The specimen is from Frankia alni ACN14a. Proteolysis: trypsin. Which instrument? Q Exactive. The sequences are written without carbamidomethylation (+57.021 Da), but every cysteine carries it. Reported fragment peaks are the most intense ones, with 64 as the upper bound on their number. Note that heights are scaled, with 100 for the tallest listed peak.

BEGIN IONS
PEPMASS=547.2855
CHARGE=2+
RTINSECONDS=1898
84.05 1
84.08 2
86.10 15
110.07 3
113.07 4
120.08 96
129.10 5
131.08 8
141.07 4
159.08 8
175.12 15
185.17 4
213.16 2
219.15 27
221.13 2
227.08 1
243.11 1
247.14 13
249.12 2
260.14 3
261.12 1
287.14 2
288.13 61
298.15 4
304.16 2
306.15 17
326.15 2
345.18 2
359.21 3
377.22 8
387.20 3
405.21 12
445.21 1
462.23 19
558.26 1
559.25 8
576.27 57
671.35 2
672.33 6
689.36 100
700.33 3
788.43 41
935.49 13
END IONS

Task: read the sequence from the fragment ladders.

Precursor at m/z 547.2855 and 2+, hence neutral mass 1092.556 Da.

y series, read from the C-terminus, starting from water plus a proton (19.018):
y1 175.12: +156.10 = R
y2 304.16: +129.04 = E
y4 462.23: +158.07 = maybe A + S, or G + T; order not shown
y5 576.27: +114.04 = N
y7 788.43: +212.16 = maybe L/I + V; order not shown
y8 935.49: +147.06 = F
Between the last y ion and the whole peptide (MH+): 158.07 = maybe A + S, or G + T; order not shown

b series, read from the N-terminus, starting from a proton (1.007):
b2 159.08: +158.07 = maybe A + S, or G + T; order not shown
b3 306.15: +147.07 = F
b4 405.21: +99.06 = V
b? 689.36: +284.15 = maybe Q + R; order not shown
(MH+ - H2O) less the final b ion: 386.19 = a stretch that the mass alone does not identify

Joining the ladders at b 405.21 and y 576.27: 113.09 = L/I
Joining the ladders at b 689.36 and y 462.23: 57.02 = G
Joining the ladders at b 689.36 and y 304.16: 101.05 = T

Together the steps give [gap 158.07]FVLNGTER, with each open stretch written as its mass. Leu and Ile weigh the same, so both are written L.

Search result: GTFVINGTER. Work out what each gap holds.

158.07 Da is GT, whose residues add up to 158.069.
The whole peptide comes to 1092.556 Da, against 1092.556 measured.

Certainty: firm, 99%
Interpreted peaks:
mz,ion
84.05,immonium E-H2O
86.10,immonium L/I
120.08,immonium F
131.08,a2
141.07,b2-H2O
159.08,b2
175.12,y1
185.17,internal-VI-CO
213.16,internal-VI
219.15,internal-FV-CO
221.13,internal-TF-CO
247.14,internal-FV
249.12,internal-TF
287.14,y2-NH3
288.13,b3-H2O
304.16,y2
306.15,b3
345.18,y6++
377.22,a4
387.20,b4-H2O
405.21,b4
445.21,y4-NH3
462.23,y4
558.26,y5-H2O
559.25,y5-NH3
576.27,y5
671.35,b7-H2O
672.33,b7-NH3
689.36,b7
788.43,y7
935.49,y8